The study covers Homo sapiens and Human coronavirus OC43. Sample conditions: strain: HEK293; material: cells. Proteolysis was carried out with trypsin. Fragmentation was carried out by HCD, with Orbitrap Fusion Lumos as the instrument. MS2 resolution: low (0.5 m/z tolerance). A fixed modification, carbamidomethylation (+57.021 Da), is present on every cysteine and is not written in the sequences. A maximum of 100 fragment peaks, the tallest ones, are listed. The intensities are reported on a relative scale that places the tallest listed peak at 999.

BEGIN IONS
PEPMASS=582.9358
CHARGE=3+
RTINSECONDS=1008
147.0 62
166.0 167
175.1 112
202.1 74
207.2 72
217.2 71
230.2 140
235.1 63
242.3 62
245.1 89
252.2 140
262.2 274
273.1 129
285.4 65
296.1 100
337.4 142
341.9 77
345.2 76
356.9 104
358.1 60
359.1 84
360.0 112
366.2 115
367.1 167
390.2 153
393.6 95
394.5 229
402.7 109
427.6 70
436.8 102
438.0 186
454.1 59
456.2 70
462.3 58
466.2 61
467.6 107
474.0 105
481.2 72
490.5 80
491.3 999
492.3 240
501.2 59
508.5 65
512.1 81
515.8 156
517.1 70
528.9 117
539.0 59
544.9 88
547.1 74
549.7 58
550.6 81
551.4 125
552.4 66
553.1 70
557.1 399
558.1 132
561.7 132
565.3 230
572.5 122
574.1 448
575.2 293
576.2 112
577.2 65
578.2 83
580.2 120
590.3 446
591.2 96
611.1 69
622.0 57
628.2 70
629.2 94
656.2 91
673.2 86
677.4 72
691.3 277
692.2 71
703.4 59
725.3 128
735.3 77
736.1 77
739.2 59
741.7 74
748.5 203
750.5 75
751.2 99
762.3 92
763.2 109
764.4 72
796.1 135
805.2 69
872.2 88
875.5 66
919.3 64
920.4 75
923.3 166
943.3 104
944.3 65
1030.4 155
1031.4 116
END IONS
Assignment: VM(+15.99)EEVSAIHTSQEDR, 98%
Modified residues: oxidation on M2 | Chemical formula: C70H115N21O29S | Calculated monoisotopic mass: 1745.7890 Da | Precursor error: -2.0 ppm | Bonds covered: 10 of 14 | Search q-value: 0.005 | From protein: Adenomatous polyposis coli protein (APC, P25054) | Location: 890-904 | Organism: Homo sapiens | Observed mass: 1745.786 Da | Order not fixed by the main ion series: V1-M2, Q12-D14
Interpreted peaks:
* 175.1 = y(1)
* 273.1 = y(2)-NH3
* 436.8 = y(7)++
* 528.9 = y(9)++
* 547.1 = y(4)
* 557.1 = b(10)++
* 572.5 = y(10)++
* 622.0 = y(11)++
* 673.2 = b(6)-H2O
* 691.3 = b(6)
* 692.2 = b(6) 13C
* 735.3 = y(6)
* 751.2 = y(13)++
* 762.3 = b(7)
* 872.2 = y(7)
* 875.5 = b(8)